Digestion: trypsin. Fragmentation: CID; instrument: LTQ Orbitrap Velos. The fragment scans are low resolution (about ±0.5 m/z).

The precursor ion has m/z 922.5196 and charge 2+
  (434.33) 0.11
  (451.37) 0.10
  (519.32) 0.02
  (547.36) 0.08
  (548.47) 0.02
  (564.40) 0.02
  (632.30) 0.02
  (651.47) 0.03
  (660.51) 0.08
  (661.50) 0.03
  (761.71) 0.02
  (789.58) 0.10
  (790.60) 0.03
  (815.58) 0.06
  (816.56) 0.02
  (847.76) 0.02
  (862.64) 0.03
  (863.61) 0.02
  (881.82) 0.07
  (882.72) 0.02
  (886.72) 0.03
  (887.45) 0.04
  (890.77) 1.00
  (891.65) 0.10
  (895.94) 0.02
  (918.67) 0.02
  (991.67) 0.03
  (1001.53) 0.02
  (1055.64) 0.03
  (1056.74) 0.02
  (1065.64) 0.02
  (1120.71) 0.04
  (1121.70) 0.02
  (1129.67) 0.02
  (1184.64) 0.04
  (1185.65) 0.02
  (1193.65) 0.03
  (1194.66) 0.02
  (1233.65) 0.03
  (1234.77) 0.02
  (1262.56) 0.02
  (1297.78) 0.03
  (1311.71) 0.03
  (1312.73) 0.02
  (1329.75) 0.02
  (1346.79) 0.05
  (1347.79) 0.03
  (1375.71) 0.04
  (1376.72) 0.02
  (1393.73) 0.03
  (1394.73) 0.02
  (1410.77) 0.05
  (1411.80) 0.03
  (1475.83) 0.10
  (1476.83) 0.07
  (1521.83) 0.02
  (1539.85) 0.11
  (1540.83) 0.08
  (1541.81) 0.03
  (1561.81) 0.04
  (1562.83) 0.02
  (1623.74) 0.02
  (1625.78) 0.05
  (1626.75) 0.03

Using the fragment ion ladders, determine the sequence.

With a charge of 2+, the precursor at m/z 922.5196 amounts to 1843.025 Da as a neutral molecule.

y series, read from the C-terminus, starting from water plus a proton (19.018):
y1 451.37: +432.35 = K(+304.21)
y2 564.40: +113.03 = L/I
y3 651.47: +87.07 = S
y? 1055.64: +404.17 = unidentified residues
y? 1184.64: +129.00 = E
y? 1297.78: +113.14 = L/I
y? 1410.77: +112.99 = L/I
From the last y ion up to MH+: 433.26 = E with the terminal +304.21

b series, reading in from the N-terminus, initial value a proton (1.007):
b1 434.33: +433.32 = E with the terminal +304.21
b2 547.36: +113.03 = L/I
b3 660.51: +113.15 = L/I
b4 789.58: +129.07 = E
b6 1065.64: +276.06 = possibly E + F, or E + M(+15.99), or L/I + Y
b7 1193.65: +128.01 = Q
b9 1393.73: +200.08 = possibly A + E, or L/I + S, or T + V
Last b ion to whole peptide (MH+, less water): 432.29 = K(+304.21)

The steps fix (itraq8)-ELLE[gap 276.06]QSLK(itraq8), where a mass stands for residues that they leave open. L is written for L/I.

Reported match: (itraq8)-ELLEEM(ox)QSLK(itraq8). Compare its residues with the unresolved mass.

EM(ox) accounts for the 276.06 gap (calc. 276.078).
Peptide mass: 1843.022 Da (calculated).

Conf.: 99%
Assignments: y1 at 451.37 | y2 at 564.40 | y3 at 651.47 | y6 at 1055.64 | y7 at 1184.64 | y8 at 1297.78 | y9 at 1410.77 | b1 at 434.33 | b2 at 547.36 | b3 at 660.51 | b4 at 789.58 | b6 at 1065.64 | b7 at 1193.65 | b9 at 1393.73 | b9-H2O at 1375.71 | b2 iso1 at 548.47 | b3 iso1 at 661.50 | b4 iso1 at 790.60 | y6 iso1 at 1056.74 | y7 iso1 at 1185.65 | b7 iso1 at 1194.66 | b9 iso1 at 1394.73 | y9 iso1 at 1411.80